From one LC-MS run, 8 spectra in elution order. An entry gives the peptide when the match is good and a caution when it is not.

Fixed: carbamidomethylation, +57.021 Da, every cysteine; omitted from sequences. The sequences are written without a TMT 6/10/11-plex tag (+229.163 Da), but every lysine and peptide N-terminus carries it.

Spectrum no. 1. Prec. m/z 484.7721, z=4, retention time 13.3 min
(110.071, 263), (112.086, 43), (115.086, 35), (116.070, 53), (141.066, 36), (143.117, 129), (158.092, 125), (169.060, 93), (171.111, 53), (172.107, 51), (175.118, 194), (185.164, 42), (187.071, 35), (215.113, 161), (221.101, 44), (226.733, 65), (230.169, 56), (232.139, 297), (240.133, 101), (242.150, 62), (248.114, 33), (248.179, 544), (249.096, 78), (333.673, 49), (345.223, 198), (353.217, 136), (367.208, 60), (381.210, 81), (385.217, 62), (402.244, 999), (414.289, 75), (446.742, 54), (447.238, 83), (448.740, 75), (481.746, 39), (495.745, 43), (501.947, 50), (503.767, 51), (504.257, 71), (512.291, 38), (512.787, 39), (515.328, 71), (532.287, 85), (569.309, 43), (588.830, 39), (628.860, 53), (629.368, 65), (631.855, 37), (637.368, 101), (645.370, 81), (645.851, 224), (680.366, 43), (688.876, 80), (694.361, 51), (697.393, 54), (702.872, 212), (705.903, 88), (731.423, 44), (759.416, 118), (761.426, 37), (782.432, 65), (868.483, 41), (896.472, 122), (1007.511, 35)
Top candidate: APNGNVNGAVPSLRGQR, probability 0.65
Measured neutral mass: 1935.059 Da
Ion assignments:
* 175.118 = y1
* 629.368 = y5
* 512.291 = b3
* 569.309 = b4
* 782.432 = b6
* 896.472 = b7
* 158.092 = y1-NH3
* 761.426 = y15-NH3++
* 1007.511 = b9-NH3
* 112.086 = imm. R-NH3
* 230.169 = tag ion

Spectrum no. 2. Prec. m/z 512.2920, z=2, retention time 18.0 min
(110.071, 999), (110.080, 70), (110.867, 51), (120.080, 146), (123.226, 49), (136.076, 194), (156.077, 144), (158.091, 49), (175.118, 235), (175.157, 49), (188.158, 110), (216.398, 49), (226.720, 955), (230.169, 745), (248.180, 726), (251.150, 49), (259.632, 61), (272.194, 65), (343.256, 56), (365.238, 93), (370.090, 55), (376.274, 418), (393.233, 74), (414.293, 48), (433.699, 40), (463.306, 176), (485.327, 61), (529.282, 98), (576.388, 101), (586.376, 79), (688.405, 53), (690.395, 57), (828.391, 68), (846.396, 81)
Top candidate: no reliable match
Measured neutral mass: 1022.569 Da

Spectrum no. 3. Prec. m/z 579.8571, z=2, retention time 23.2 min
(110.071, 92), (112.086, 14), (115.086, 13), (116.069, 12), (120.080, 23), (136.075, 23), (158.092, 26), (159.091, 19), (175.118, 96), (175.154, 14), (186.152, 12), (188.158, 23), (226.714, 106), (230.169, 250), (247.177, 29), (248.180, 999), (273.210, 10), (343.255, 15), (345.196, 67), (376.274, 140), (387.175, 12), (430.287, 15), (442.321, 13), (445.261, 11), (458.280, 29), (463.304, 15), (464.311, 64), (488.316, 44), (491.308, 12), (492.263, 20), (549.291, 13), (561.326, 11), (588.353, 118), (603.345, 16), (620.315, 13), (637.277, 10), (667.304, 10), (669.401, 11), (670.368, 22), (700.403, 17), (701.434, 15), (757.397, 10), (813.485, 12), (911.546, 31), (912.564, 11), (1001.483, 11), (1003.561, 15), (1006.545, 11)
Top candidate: unidentified
Measured neutral mass: 1157.700 Da

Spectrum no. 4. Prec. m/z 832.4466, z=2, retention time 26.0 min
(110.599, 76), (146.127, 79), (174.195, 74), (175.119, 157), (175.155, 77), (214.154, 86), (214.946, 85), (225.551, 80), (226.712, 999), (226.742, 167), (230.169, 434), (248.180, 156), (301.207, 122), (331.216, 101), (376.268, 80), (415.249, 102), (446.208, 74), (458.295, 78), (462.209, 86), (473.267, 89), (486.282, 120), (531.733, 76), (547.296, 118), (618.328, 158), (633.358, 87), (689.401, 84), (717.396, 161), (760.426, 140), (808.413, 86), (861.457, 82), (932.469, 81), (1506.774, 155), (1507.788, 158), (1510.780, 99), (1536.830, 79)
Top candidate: ANAFVETAAGSLQR, probability 0.95
Explained intensity: 26%; Measured neutral mass: 1662.879 Da
Ion assignments:
* 175.119 = y1
* 932.469 = y9
* 301.207 = b1
* 415.249 = b2
* 486.282 = b3
* 633.358 = b4
* 861.457 = b6
* 458.295 = a3
* 230.169 = tag ion

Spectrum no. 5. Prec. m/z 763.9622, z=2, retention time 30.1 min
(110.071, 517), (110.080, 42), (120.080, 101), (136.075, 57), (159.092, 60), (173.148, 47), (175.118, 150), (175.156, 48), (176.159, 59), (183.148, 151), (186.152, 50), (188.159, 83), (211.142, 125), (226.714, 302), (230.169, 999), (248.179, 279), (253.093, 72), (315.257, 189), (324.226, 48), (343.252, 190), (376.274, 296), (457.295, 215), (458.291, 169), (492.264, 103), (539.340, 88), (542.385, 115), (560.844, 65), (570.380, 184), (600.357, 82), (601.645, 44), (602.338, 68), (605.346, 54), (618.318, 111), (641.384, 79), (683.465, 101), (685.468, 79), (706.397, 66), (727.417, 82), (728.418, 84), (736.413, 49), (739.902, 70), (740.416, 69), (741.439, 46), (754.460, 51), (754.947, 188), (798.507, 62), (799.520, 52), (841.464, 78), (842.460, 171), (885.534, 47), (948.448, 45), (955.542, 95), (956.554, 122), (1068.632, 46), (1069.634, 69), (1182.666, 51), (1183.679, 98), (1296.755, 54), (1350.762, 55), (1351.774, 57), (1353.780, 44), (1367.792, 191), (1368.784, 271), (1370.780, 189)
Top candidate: none found
Measured neutral mass: 1525.910 Da
Seems to contain ions of: LNLIDSTYK [z=2] - y1 376.274, b2 457.295, y2 539.340, b3 570.380, b4 683.465, y4 727.417, b6 885.534, y6 955.542, y8 1182.666

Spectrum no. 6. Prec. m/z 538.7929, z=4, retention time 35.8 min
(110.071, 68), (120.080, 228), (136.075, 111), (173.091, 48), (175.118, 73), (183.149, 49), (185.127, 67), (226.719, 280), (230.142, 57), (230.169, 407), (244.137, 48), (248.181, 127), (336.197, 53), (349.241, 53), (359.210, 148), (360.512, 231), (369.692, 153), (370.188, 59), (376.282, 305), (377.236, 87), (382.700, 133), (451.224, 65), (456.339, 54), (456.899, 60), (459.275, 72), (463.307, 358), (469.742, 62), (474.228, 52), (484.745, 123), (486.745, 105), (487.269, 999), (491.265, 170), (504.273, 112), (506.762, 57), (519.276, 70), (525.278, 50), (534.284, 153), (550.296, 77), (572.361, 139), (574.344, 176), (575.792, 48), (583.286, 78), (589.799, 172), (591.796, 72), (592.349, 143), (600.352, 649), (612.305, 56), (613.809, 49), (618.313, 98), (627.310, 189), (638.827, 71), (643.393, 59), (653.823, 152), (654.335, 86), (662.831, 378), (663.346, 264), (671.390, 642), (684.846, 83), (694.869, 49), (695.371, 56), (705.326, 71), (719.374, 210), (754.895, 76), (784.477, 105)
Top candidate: no confident match
Measured neutral mass: 2151.142 Da

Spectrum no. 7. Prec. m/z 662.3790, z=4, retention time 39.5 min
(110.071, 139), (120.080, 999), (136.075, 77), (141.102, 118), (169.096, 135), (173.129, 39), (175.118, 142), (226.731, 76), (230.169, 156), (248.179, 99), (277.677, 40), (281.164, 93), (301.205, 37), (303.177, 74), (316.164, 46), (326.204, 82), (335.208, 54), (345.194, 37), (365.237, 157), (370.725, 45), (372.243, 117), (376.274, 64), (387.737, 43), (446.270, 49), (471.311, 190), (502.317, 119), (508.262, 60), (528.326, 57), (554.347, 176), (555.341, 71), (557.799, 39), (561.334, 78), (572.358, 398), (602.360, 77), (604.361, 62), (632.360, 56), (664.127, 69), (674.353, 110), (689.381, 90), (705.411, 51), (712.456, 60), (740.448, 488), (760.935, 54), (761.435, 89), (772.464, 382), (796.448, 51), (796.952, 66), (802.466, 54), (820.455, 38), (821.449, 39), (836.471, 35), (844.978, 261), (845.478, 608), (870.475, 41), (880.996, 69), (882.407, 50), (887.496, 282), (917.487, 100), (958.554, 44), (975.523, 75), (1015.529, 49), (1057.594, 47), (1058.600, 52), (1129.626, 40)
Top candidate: none found
Measured neutral mass: 2645.487 Da

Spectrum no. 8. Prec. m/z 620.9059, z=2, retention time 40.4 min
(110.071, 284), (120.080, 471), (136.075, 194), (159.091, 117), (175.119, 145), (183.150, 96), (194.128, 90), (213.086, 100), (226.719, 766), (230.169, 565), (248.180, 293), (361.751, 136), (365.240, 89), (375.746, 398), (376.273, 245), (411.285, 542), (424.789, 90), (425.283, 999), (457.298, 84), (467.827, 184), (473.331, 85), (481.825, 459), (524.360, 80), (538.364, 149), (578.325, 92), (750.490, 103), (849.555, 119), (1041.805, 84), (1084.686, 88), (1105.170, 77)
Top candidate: unknown
Measured neutral mass: 1239.797 Da

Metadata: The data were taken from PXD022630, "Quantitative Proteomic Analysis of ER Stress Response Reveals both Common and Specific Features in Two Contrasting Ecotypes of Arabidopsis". Biological source: Arabidopsis thaliana. The study compares the proteome response to endoplasmic reticulum stress, induced by tunicamycin, in seedlings of two Arabidopsis ecotypes (Col and Ler) differing in stress sensitivity, with a bzip28 bzip60 double mutant in the Col background as a further control. Untreated and treated seedlings were analysed in three biological replicates using TMT isobaric labelling, so each run holds a mix of conditions. Whole 9-day-old seedlings treated 12 h with 5 µg/mL tunicamycin or untreated; urea lysis, TCA precipitation, trypsin digestion, TMT labelling, high-pH reverse-phase fractionation, nanoLC-MS/MS on Q Exactive Plus. Sample details: material: whole seedlings. Proteolytic enzyme: trypsin. The peptide ions were fragmented by HCD.